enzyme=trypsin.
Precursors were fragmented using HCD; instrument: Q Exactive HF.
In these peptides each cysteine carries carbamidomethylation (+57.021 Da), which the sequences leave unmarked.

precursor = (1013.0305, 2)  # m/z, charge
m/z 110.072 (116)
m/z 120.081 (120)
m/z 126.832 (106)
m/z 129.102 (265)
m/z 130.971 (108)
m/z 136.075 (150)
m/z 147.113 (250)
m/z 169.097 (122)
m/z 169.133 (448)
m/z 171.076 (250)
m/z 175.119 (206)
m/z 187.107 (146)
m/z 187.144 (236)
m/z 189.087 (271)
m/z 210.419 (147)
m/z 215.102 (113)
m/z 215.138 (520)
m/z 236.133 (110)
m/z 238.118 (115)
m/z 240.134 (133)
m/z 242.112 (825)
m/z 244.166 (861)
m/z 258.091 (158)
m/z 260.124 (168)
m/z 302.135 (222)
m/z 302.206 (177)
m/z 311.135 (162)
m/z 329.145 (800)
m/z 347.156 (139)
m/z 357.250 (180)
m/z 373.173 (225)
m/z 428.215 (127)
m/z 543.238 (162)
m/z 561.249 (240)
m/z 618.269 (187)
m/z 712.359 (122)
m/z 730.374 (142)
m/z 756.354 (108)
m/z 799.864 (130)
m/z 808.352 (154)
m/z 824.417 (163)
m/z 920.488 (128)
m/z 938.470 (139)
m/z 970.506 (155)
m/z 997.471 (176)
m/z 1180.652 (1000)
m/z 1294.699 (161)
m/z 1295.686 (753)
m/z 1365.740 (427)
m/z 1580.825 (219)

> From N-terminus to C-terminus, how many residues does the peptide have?
19 amino acid residues.

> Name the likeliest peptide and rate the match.
STASVDVANPLLQQEDLPK - confident, 99%

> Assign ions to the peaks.
129.102 is y1-H2O; 147.113 is y1; 169.097 is internal SV-H2O; 171.076 is b2-H2O; 187.107 is internal SV; 189.087 is b2; 215.102 is internal VD; 242.112 is b3-H2O; 244.166 is y2; 260.124 is b3; 302.135 is internal SVD; 329.145 is b4-H2O; 347.156 is b4; 357.250 is y3; 373.173 is internal ASVD; 428.215 is b5-H2O; 543.238 is b6-H2O; 561.249 is b6; 1180.652 is y10; 1294.699 is y11; 1365.740 is y12